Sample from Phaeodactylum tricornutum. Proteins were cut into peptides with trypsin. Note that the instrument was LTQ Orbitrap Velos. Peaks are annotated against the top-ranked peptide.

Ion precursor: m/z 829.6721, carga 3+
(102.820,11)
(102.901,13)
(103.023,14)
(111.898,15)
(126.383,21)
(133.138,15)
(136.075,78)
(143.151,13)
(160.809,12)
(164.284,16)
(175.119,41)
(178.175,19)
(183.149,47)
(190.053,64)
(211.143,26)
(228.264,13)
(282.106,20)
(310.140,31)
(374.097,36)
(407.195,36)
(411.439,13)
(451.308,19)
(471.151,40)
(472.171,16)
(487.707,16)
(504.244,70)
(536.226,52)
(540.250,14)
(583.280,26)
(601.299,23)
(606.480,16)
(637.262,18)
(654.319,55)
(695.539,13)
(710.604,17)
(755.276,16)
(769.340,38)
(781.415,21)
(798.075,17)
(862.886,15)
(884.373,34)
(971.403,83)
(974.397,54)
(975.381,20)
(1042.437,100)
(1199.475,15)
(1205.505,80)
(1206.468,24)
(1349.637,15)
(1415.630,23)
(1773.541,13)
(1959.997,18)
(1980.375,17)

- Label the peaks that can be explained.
  136.075: imm. Y
175.119: y1+
183.149: int PL-CO
190.053: b1+
211.143: int PL
310.140: int PPD
374.097: b3-H3PO4+
471.151: b4-H3PO4+
504.244: int PPPPD
583.280: y5+
601.299: int PPPPPD
654.319: y6+
769.340: y7+
862.886: y16++
884.373: y8+
971.403: y9+
974.397: b9-H3PO4+
1042.437: y10+
1205.505: y11+
1415.630: y13+

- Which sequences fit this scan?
  (+42.01)-M(+15.99)DS(+79.97)PPPPPDPLYASDDASSSFR
Assignment confidence: secure

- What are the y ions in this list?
  y1, y5, y6, y7, y8, y9, y10, y11, y13 and y16.

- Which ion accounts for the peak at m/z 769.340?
  The peak at m/z 769.340 is the ion y7+, which here means the last 7 residues (DASSSFR), charge 1+.

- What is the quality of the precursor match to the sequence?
  The calculated m/z comes out at 829.6734, for an error of -1.6 ppm.

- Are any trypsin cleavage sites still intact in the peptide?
  It has none.